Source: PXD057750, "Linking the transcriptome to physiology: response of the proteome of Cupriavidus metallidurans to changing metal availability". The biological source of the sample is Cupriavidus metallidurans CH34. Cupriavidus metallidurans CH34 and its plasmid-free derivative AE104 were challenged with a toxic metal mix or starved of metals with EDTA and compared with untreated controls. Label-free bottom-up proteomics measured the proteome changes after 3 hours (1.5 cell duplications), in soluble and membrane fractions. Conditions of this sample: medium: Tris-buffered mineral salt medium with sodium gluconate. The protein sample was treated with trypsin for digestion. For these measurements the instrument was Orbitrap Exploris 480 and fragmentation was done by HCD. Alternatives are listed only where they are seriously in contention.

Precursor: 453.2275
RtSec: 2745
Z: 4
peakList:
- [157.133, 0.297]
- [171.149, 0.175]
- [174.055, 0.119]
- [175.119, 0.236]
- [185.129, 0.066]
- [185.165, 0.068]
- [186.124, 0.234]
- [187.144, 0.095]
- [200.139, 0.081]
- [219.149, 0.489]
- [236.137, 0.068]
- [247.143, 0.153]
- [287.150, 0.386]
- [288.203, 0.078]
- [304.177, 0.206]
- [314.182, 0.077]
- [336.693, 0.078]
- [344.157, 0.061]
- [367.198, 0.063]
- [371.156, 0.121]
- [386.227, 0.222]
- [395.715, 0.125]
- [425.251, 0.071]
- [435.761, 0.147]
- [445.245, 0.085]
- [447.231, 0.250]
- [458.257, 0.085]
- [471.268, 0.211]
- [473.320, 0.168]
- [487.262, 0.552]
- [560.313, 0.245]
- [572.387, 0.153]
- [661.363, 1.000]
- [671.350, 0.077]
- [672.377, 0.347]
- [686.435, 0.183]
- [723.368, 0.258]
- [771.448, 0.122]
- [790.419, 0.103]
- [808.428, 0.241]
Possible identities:
- FRPGTDDGDYNVK[+57.0215]LR (0.90)
Mods: carbamidomethylation on K13; Molecular formula: C78H120N24O26; Precursor error: +0.2 ppm; Explained intensity: 21%; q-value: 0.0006; Protein match: Translation initiation factor IF-3 (infC, Q1LP79); Location: 73-87; Order not shown by the fragments: F1-R2, P3-D9
Peak annotations: y1 at 175.119; b2-NH3 at 287.150; y2 at 288.203; b2 at 304.177; int. PGTD at 371.156; y6++ at 425.251; y3 at 473.320; y4 at 572.387; y5 at 686.435